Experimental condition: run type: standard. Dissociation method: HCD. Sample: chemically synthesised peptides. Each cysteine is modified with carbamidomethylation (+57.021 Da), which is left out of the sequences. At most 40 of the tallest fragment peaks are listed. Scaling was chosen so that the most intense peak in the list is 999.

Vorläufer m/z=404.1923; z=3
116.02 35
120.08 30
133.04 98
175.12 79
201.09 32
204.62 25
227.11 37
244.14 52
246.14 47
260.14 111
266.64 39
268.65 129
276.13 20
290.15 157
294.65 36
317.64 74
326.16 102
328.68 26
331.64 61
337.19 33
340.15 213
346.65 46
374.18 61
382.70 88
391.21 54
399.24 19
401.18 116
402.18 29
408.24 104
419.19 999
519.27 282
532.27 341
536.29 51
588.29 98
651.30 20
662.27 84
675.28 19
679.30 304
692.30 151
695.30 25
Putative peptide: SRFQCIEDR, high
Formula: C49H79N17O17S
Calculated mass: 1209.5561 Da
Precursor error: -0.8 ppm
Share of listed intensity explained: 79%
Observed mass: 1209.555 Da
Residues whose order the peaks leave open: S1-R2
Fragment matches: 120.08 imm F | 133.04 imm C(cam) | 175.12 y1 | 201.09 y3-H2O++ | 227.11 b2-NH3 | 244.14 b2 | 260.14 b4++ | 266.64 y4++ | 276.13 int(FQ) | 290.15 y2 | 331.64 b5-NH3++ | 340.15 b5++ | 346.65 y5++ | 374.18 b3-NH3 | 391.21 b3 | 401.18 y3-H2O | 419.19 y3 | 519.27 b4 | 532.27 y4 | 651.30 a5 | 662.27 b5-NH3 | 675.28 y5-NH3 | 679.30 b5 | 692.30 y5